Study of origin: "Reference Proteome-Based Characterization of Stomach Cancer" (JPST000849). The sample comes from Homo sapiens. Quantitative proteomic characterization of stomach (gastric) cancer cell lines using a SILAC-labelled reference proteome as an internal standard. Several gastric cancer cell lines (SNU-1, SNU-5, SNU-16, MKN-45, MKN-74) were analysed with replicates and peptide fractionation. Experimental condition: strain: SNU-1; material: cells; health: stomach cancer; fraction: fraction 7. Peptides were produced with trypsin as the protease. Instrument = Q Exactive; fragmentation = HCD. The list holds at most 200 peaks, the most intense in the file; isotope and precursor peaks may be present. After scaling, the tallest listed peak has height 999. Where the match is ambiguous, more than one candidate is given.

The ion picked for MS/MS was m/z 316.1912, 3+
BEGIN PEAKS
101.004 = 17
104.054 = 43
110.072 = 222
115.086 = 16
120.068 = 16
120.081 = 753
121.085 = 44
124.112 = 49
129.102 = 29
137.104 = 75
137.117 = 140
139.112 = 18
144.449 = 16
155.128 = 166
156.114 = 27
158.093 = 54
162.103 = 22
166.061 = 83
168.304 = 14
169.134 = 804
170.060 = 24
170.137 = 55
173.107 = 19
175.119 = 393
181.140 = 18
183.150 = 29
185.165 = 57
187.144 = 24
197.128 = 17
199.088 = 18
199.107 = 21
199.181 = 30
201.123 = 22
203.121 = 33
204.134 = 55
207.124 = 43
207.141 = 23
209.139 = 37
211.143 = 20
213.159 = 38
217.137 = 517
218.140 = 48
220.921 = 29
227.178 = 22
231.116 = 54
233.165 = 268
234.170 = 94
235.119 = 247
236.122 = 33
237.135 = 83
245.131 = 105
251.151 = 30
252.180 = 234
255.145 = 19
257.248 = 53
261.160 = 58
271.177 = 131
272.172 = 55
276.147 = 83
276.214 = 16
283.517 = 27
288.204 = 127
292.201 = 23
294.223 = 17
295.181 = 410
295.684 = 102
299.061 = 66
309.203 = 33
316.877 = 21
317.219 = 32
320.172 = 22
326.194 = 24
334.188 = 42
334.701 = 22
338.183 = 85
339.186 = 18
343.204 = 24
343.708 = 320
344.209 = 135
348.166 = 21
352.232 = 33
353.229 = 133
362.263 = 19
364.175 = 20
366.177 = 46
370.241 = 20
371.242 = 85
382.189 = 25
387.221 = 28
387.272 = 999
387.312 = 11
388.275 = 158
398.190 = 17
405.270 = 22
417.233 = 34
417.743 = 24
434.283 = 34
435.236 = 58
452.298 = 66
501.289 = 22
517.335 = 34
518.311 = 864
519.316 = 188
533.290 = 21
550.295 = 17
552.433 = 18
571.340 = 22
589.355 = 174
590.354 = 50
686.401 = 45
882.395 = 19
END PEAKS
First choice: LFPHVTPK(+8.01)
Conf.: near certain
Modifications: a heavy SILAC label on K8 | Elemental formula: C40[13C]6H71N9[15N]2O10 | Theoretical neutral mass: 945.5527 Da | Share of listed intensity explained: 35% | Backbone bonds with an ion: 6 of 7 | Protein match: Ceramide transfer protein (CERT1, Q9Y5P4) | Residues: 227-234 | Residues the ladder does not order: L1-F2
Peak assignments: 120.081: immonium F; 295.181: y5^2; 343.708: y6^2; 233.165: a2; 252.180: y2; 110.072: immonium H; 589.355: y5; 155.128: y1; 137.117: y1-H2O; 344.209: y6^2 isotope; 353.229: y3; 295.684: y5^2 isotope; 234.170: y2-H2O; 338.183: HVT internal; 452.298: y4; 435.236: PHVT internal; 261.160: b2; 590.354: y5 isotope; 121.085: immonium F isotope; 334.188: PHV internal; 434.283: y4-H2O; 382.189: FPH internal; 571.340: y5-H2O; 320.172: HVT-H2O internal; 334.701: y6-H2O^2; 339.186: HVT internal isotope